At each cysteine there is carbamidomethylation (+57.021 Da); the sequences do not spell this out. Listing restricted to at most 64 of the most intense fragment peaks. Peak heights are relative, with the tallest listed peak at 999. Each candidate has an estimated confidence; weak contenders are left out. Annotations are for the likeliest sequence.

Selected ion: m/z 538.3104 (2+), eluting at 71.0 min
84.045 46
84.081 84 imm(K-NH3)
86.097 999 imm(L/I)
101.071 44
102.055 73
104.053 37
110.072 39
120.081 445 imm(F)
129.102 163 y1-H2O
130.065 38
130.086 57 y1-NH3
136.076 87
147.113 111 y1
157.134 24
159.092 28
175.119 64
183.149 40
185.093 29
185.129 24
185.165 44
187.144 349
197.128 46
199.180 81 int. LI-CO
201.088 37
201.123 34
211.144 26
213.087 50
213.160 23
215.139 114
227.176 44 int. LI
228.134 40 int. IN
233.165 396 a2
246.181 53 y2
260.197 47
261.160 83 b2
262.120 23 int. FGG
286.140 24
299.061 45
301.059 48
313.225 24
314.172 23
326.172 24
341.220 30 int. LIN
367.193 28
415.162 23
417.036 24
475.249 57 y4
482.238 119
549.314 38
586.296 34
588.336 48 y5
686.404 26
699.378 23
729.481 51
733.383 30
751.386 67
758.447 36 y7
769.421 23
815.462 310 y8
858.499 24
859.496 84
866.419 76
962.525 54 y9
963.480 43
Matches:
#1 LFGGLINDVK, 99%
Modifications: none; Chemical formula: C50H82N12O14; Calculated mass: 1074.6073 Da; Precursor mass error: -1.0 ppm; Share of listed intensity explained: 58%; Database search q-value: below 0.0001

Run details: The sample analysed here came from Nasonia vitripennis. The proteins underwent trypsin digestion. The data come from Q Exactive HF.